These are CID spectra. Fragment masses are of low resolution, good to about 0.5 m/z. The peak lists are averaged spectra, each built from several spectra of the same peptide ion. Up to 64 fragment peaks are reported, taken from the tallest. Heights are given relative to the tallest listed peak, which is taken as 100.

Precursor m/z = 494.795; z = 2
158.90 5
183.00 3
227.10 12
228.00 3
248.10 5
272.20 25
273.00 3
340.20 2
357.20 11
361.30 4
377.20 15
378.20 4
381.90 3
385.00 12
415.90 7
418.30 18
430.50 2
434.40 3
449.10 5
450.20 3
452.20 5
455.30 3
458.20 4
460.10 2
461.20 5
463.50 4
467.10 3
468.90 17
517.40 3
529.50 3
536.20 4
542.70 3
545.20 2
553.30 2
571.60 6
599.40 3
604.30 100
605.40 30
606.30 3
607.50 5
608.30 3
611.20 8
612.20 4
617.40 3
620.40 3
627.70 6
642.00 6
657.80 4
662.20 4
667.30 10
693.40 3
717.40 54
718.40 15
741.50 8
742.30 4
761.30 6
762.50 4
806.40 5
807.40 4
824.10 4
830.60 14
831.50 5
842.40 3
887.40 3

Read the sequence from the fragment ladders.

At charge 2+, a precursor m/z of 494.795 gives a neutral mass of 987.575 Da.

y-ion series, C-terminus onward, starting at 19.018 (water plus a proton):
y2 248.10: +229.08 = a gap that fits D + N, or K/Q + T (order open)
y3 361.30: +113.20 = L/I
y4 418.30: +57.00 = G
y5 604.30: +186.00 = W
y6 717.40: +113.10 = L/I
y7 830.60: +113.20 = L/I
The last y ion falls 157.98 short of MH+, which corresponds to a gap that fits A + S, or G + T (order open)

From a start of one proton (1.007), the b ions read from the N-terminal end:
b? 272.20: +271.19 = a gap that fits D + R (order open)
b? 385.00: +112.80 = L/I
b? 741.50: +356.50 = a gap, left open
b? 842.40: +100.90 = T
The whole peptide (MH+ - H2O) lies 128.17 above the last b ion, matching K/Q

Reading, N- to C-terminus: (157.98 Da)LLWGLT(K/Q) (unresolved stretches are given as masses). Mass does not tell L from I, so L stands for either.

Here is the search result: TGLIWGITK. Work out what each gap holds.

157.98 = TG (calculated 158.069)
Whole peptide: calculated 987.575 Da, measured 987.575.

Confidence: very strong
Peak assignments: y5 604.30, y6 717.40, y5 M+1 605.40, b3 272.20, y4 418.30, y6 M+1 718.40, y7 830.60, b4 385.00, a4 357.20, b7 741.50, y7 M+1 831.50, y2 248.10, y3 361.30, b8 842.40, b5-H2O 553.30